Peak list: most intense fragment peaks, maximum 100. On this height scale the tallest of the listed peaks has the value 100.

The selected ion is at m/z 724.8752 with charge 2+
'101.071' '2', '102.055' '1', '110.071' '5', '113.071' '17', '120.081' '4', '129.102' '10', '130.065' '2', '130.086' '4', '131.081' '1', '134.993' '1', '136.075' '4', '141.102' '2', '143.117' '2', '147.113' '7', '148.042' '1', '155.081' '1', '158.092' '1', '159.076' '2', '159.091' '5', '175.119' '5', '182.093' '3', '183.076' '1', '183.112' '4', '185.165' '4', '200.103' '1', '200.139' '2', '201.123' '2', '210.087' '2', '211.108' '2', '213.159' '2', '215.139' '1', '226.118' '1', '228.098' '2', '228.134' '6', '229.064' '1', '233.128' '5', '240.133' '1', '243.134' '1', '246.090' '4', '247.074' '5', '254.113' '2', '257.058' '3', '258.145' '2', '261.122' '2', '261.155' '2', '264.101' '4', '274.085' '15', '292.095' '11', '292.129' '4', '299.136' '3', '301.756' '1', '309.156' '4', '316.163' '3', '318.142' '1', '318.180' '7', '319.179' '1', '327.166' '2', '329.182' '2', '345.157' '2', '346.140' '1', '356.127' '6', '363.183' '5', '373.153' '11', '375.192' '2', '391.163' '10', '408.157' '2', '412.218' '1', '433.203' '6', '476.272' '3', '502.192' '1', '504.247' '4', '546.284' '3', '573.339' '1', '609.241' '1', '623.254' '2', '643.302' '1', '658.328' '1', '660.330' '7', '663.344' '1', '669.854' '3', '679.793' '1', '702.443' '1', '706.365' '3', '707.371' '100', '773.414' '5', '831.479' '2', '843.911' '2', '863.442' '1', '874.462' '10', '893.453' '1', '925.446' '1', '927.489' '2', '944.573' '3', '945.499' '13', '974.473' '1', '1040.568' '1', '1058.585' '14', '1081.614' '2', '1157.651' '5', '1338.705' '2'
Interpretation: (+57.02)-M(+15.99)SVLATLNLDGNK
Assignment confidence: likely
Other contenders: none
Observed mass: 1447.736 Da
Assigned peaks: 129.10 (y1-H2O); 130.09 (y1-NH3); 147.11 (y1); 228.10 (b2-CH4SO); 261.16 (y2); 264.10 (a2); 274.09 (b2-H2O); 292.10 (b2); 318.18 (y3); 327.17 (b3-CH4SO); 329.18 (int TLN); 373.15 (b3-H2O); 391.16 (b3); 433.20 (y4); 504.25 (b4); 546.28 (y5); 643.30 (y6-NH3); 658.33 (b6-H2O); 660.33 (y6); 773.41 (y7); 874.46 (y8); 927.49 (y9-H2O); 945.50 (y9); 1040.57 (y10-H2O); 1058.59 (y10); 1157.65 (y11)

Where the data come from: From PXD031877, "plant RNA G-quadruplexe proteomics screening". Sample source (organism): Arabidopsis thaliana. Biotin-RNA bound to streptavidin beads, pull-down from 7-day-old seedling lysate, elution by boiling in SDS loading buffer, SDS-PAGE, LC-MS/MS (Q Exactive HF-X), spectral counting. Experimental condition: material: 7-day-old seedling lysate. The digestion used trypsin. The instrument used was Q Exactive HF-X.